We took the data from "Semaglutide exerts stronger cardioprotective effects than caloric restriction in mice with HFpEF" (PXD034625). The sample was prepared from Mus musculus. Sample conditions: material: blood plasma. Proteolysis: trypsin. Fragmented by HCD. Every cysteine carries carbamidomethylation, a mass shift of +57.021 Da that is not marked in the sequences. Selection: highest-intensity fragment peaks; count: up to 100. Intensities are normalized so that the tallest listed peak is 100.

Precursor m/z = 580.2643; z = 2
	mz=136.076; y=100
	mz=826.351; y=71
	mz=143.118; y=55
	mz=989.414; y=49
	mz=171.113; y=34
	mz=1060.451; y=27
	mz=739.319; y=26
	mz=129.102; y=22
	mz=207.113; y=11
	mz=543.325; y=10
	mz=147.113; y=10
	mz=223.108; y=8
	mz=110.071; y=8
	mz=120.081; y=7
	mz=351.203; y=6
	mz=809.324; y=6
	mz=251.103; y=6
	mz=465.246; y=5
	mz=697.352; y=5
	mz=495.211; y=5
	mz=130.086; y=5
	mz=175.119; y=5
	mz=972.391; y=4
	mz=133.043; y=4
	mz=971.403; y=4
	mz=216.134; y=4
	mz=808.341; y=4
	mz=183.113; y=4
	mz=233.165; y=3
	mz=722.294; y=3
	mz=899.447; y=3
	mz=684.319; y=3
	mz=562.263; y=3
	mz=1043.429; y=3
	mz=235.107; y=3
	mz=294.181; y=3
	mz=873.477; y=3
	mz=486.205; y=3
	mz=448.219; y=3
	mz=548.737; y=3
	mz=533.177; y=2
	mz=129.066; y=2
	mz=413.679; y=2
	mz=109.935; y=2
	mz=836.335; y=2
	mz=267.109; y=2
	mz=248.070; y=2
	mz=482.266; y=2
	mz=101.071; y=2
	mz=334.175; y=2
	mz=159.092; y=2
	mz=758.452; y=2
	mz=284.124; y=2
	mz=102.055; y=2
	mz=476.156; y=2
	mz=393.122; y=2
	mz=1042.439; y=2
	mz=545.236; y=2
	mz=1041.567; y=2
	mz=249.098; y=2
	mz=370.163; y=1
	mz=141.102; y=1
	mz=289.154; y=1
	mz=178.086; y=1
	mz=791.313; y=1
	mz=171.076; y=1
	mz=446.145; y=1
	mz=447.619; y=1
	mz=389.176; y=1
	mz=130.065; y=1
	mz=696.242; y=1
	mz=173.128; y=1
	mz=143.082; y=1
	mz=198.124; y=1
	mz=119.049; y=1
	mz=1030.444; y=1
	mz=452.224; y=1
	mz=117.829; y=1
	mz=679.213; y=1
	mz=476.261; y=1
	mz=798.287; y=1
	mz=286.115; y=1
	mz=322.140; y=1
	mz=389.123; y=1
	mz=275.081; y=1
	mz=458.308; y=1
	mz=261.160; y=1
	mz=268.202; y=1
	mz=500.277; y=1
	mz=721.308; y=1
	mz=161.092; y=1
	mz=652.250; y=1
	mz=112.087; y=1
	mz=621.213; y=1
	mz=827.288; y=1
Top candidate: VAYSCNNGFK - almost certain, 99%
Modified residues: only the fixed ones
Molecular formula: C50H74N14O16S
Mass error: +1.1 ppm
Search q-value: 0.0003
Stretches of unproven order: C5-N6
Assignments: 136.076: imm. Y | 826.351: y7 | 143.118: a2 | 989.414: y8 | 171.113: b2 | 1060.451: y9 | 739.319: y6 | 129.102: y1-H2O | 207.113: internal-AY-CO | 147.113: y1 | 223.108: internal-YS-CO | 120.081: imm. F | 351.203: y3 | 809.324: b7 | 251.103: internal-YS | 465.246: y4 | 495.211: y8++ | 130.086: y1-NH3 | 972.391: y8-NH3 | 133.043: imm. C(cam) | 971.403: y8-H2O | 808.341: y7-H2O | 722.294: y6-NH3 | 562.263: y5-NH3 | 1043.429: y9-NH3 | 235.107: internal-AY | 294.181: y2 | 486.205: y8-H2O++ | 448.219: y4-NH3 | 413.679: y7++ | 248.070: internal-SC | 334.175: b3 | 476.156: internal-SCNN | 1042.439: y9-H2O | 370.163: y6++ | 791.313: b7-H2O | 446.145: internal-CNNG | 286.115: internal-NNG | 322.140: internal-AYS | 389.123: internal-CNN | 275.081: internal-CN